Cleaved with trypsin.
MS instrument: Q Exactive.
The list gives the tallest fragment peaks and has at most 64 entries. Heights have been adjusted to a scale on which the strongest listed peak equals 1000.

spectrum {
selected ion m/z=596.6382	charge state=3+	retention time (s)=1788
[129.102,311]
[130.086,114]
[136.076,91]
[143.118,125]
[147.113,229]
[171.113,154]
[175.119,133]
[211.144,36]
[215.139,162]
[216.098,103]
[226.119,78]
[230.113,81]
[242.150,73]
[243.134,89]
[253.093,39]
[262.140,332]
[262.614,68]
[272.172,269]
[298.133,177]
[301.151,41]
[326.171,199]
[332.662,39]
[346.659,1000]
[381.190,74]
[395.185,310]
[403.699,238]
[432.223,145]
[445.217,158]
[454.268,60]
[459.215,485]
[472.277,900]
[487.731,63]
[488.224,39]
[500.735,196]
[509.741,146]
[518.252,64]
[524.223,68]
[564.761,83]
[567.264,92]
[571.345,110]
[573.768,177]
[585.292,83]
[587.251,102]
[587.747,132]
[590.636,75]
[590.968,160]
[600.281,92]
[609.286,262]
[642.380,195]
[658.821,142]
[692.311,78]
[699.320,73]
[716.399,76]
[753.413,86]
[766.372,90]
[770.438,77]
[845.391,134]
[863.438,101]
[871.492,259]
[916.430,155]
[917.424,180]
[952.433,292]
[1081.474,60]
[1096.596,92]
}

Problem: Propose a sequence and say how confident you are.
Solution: HDRDAPPQTQAVPLDK
Estimated probability: 99%

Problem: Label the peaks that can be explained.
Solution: 129.102: y1-H2O, 130.086: y1-NH3, 143.118: int(AV-CO), 147.113: y1, 171.113: int(AV), 211.144: int(PL), 226.119: int(PQ), 230.113: int(QT), 253.093: b2, 262.140: y2, 262.614: b4 2+, 298.133: b5 2+, 301.151: int(TQA), 326.171: int(PLD), 346.659: b6 2+, 395.185: b7 2+, 454.268: y4-H2O, 459.215: b8 2+, 472.277: y4, 500.735: b9-H2O 2+, 509.741: b9 2+, 524.223: b4, 564.761: b10-H2O 2+, 571.345: y5, 573.768: b10 2+, 590.636: parent-H2O 3+, 590.968: parent-NH3 3+, 600.281: b11-H2O 2+, 609.286: b11 2+, 642.380: y6, 658.821: b12 2+, 692.311: b6, 753.413: y7-NH3, 770.438: y7, 871.492: y8, 917.424: b8, 1096.596: y10

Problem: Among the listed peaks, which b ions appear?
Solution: b2, b4, b5, b6, b7, b8, b9, b10, b11 and b12.

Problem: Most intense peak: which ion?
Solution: Identity of m/z 346.659: b6 2+ - the first 6 residues (HDRDAP), charge 2+.